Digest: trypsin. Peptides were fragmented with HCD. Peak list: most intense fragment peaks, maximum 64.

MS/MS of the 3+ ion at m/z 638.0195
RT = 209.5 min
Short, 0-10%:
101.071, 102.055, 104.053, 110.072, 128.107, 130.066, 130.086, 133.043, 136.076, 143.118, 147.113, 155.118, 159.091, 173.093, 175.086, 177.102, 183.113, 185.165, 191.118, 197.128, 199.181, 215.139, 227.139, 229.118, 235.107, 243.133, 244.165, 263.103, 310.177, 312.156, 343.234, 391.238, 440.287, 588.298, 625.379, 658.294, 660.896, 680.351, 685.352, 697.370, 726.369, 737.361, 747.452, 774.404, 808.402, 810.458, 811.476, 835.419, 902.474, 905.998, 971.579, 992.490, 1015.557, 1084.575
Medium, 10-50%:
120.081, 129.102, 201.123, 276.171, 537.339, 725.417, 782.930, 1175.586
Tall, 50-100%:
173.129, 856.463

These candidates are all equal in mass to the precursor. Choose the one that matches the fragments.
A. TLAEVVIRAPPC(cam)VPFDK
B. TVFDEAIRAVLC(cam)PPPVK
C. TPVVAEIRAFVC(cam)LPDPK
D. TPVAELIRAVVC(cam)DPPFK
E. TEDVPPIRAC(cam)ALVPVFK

It's B: TVFDEAIRAVLC(cam)PPPVK. b and y ions that find a matching peak: 3 for A, 13 for B, 3 for C, 3 for D and 3 for E.

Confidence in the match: confident
Peak annotations:
102.055,immonium E
120.081,immonium F
129.102,y1-H2O
130.086,y1-NH3
133.043,immonium C(cam)
147.113,y1
173.129,a2
183.113,b2-H2O
197.128,PV internal
201.123,b2
235.107,FD-CO internal
263.103,FD internal
343.234,y3
440.287,y4
537.339,y5
625.379,y11²⁺
660.896,y12²⁺
680.351,y6-NH3
697.370,y6
725.417,y13²⁺
782.930,y14²⁺
810.458,y7
856.463,y15²⁺
905.998,y16²⁺
1084.575,b10-H2O